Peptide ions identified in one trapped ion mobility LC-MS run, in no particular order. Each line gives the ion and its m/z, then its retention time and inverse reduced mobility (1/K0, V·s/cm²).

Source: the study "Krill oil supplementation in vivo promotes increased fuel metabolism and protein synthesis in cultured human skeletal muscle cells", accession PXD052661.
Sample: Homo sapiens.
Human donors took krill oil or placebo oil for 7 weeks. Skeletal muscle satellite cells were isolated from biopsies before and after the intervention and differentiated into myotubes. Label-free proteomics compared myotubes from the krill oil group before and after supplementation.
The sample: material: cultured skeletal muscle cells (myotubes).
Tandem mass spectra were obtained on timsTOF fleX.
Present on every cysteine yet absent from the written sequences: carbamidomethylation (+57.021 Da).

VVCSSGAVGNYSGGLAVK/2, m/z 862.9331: 22.2 min, 1/K0 0.977
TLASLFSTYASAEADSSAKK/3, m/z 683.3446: 34.6 min, 1/K0 0.863
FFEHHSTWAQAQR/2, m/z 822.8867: 13.4 min, 1/K0 0.963
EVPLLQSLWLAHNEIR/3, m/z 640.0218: 48.3 min, 1/K0 0.855
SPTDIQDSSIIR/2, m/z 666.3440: 22.3 min, 1/K0 0.868
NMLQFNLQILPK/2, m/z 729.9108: 48.6 min, 1/K0 0.909
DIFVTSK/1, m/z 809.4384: 18.4 min, 1/K0 1.197
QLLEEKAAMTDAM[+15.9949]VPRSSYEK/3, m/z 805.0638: 30.7 min, 1/K0 0.915
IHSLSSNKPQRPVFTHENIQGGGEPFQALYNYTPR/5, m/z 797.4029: 30.0 min, 1/K0 0.955
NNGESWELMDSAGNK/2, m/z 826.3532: 24.2 min, 1/K0 0.939
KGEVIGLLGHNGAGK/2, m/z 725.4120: 17.0 min, 1/K0 0.944
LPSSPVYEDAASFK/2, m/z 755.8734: 27.7 min, 1/K0 0.928
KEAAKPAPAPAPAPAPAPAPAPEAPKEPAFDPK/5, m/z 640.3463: 21.3 min, 1/K0 0.881
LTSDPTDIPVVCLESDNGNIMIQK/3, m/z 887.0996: 43.6 min, 1/K0 0.930
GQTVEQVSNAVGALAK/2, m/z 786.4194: 28.7 min, 1/K0 0.950
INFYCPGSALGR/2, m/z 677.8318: 29.3 min, 1/K0 0.869
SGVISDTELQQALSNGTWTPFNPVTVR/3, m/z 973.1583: 54.6 min, 1/K0 0.940
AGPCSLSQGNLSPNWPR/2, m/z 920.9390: 28.4 min, 1/K0 0.998
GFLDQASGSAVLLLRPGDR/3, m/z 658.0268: 42.3 min, 1/K0 0.859
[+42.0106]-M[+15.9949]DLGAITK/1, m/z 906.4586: 23.9 min, 1/K0 1.260
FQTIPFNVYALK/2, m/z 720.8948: 43.5 min, 1/K0 0.909
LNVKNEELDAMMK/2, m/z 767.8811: 23.4 min, 1/K0 0.948
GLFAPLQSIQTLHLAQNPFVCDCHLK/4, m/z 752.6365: 51.0 min, 1/K0 0.914
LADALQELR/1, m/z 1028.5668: 24.7 min, 1/K0 1.269
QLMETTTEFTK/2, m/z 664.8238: 22.0 min, 1/K0 0.874
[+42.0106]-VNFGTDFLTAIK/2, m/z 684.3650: 41.4 min, 1/K0 0.921
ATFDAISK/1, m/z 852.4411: 14.9 min, 1/K0 1.226
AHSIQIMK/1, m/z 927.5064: 10.5 min, 1/K0 1.267
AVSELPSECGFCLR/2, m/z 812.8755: 30.4 min, 1/K0 0.953
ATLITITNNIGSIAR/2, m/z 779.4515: 38.8 min, 1/K0 0.940
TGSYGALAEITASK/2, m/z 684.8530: 26.0 min, 1/K0 0.864
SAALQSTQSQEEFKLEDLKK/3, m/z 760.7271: 21.9 min, 1/K0 0.903
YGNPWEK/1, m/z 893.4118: 14.0 min, 1/K0 1.223
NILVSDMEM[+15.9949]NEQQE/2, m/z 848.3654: 28.9 min, 1/K0 0.956
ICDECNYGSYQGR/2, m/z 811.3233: 12.7 min, 1/K0 0.922
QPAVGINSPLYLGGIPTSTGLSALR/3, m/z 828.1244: 50.8 min, 1/K0 1.007
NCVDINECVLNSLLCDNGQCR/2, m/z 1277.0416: 44.7 min, 1/K0 1.173
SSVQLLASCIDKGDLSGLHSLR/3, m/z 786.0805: 34.1 min, 1/K0 0.954
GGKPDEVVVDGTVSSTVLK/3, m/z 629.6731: 25.1 min, 1/K0 0.863
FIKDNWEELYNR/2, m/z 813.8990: 27.2 min, 1/K0 0.962